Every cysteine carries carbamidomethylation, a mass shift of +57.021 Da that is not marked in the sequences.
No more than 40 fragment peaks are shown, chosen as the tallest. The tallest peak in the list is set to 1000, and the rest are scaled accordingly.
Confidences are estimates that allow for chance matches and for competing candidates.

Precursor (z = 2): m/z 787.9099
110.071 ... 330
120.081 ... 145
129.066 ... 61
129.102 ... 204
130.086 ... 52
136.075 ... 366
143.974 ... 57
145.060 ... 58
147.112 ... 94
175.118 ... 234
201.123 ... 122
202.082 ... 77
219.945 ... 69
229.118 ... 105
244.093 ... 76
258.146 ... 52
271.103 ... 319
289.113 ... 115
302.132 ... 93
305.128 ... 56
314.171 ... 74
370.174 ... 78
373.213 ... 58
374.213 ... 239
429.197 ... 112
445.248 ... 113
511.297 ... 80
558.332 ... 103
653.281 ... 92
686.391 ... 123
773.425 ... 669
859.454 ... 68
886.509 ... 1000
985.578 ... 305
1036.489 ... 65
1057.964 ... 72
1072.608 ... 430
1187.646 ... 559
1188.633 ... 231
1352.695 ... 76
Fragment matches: 886.509 [y_8]; 773.425 [y_7]; 1187.646 [y_11]; 1072.608 [y_10]; 271.103 [b_4-H2O]; 985.578 [y_9]; 374.213 [y_3]; 175.118 [y_1]; 686.391 [y_6]; 201.123 [internal-LS]; 289.113 [b_4]; 445.248 [y_4]; 558.332 [y_5]; 302.132 [internal-SVD]; 370.174 [b_5-H2O]; 202.082 [b_3]; 145.060 [b_2]
Peptide: SGGSVDSVLSQIAAQR
Chance of being right: 99%
Elemental formula: C64H111N21O25; Error: -0.5 ppm; Protein: Ankyrin repeat and SAM domain-containing protein 6 (Anks6, Q6GQX6); Position in protein: 649-664

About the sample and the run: Organism(s): Mus musculus. enzyme=trypsin. Spectra were acquired on Q Exactive Plus.